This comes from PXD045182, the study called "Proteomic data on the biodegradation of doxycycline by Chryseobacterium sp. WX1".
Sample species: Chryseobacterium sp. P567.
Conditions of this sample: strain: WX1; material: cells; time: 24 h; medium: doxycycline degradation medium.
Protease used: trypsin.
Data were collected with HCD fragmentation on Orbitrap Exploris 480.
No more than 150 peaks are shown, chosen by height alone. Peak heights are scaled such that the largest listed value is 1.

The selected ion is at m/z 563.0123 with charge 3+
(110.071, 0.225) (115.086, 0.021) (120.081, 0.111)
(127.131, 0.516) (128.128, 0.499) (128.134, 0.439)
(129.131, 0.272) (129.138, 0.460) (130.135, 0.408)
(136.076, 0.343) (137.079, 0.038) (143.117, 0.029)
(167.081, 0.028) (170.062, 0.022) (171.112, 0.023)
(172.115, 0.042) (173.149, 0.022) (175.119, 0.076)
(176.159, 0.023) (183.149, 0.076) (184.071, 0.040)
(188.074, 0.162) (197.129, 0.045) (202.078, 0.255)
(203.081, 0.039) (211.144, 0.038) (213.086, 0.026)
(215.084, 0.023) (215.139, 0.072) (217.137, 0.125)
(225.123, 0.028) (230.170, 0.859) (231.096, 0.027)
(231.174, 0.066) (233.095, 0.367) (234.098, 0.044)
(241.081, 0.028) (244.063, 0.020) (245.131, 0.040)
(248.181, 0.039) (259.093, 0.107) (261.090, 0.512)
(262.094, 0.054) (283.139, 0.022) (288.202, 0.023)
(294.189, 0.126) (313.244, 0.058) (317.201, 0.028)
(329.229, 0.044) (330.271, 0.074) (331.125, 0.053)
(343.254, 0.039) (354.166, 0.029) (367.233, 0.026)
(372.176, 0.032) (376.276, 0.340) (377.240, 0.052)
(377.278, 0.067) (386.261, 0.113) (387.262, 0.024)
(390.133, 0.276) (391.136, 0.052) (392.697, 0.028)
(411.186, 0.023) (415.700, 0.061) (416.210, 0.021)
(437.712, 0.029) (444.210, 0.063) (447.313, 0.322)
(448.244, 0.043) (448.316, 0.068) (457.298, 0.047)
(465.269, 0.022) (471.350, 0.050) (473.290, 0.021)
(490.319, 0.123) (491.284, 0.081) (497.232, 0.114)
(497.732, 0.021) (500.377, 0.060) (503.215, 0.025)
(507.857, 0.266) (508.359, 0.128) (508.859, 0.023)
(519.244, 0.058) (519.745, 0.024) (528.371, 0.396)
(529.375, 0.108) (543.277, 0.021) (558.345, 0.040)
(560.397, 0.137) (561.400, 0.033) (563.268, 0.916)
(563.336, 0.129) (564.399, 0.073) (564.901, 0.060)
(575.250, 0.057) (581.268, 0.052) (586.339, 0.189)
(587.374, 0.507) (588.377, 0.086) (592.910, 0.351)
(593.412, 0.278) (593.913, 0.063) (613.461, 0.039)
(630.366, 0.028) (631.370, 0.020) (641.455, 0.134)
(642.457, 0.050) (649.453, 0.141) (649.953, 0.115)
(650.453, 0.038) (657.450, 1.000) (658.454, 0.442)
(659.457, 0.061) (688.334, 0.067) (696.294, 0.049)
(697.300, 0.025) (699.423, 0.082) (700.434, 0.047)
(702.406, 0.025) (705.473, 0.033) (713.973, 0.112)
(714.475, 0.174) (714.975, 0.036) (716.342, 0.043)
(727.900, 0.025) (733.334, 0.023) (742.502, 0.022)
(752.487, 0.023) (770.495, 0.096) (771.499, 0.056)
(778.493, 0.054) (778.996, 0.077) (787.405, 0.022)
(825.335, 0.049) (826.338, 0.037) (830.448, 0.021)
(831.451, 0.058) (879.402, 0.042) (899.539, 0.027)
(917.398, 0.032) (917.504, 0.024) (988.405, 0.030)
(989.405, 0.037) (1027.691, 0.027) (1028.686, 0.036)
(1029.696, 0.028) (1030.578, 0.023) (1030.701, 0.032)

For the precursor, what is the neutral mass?
1686.015 Da, which is the difference m/z − 1.00728 multiplied by 3.

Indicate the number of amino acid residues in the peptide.
11 amino acid residues.

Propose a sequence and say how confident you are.
#1 MEELGLK[TMT6plex]PLAK[TMT6plex] (prob. 0.99)

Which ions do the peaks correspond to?
reporter (127.131), reporter (128.128), reporter (128.134), reporter (129.131), reporter (129.138), reporter (130.135), intact tag (230.170), intact tag 13C (231.174), a2 (233.095), a2 13C (234.098), b2 (261.090), b2 13C (262.094), y4^2+ (329.229), internal EEL-H2O (354.166), internal EEL (372.176), y1 (376.276), y1 13C (377.278), b3 (390.133), b3 13C (391.136), y2 (447.313), y2 13C (448.316), b4 (503.215), y5^2+ (507.857), y5^2+ 13C (508.359), y5^2+ 13C2 (508.859), internal GLK[TMT6plex] (528.371), internal GLK[TMT6plex] 13C (529.375), y3 (560.397), y3 13C (561.400), y7^2+ (592.910), y7^2+ 13C (593.412), y7^2+ 13C2 (593.913), internal LGLK[TMT6plex] (641.455), internal LGLK[TMT6plex] 13C (642.457), y8^2+ (649.453), y8^2+ 13C (649.953), y8^2+ 13C2 (650.453), y4 (657.450), y4 13C (658.454), y4 13C2 (659.457), y9^2+ (713.973), y9^2+ 13C (714.475), y9^2+ 13C2 (714.975), y10^2+ (778.493), y10^2+ 13C (778.996), b7 (1030.578)

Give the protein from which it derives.
acetyl-CoA C-acetyltransferase (EG352_04215, A0AAD0YUA8, Chryseobacterium indologenes), residues 264 to 274 (shared; other genes: 4).

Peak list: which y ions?
y1, y2, y3, y4, y5, y7, y8, y9 and y10.

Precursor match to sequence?
The error is -0.3 ppm relative to the theoretical m/z of 563.0125.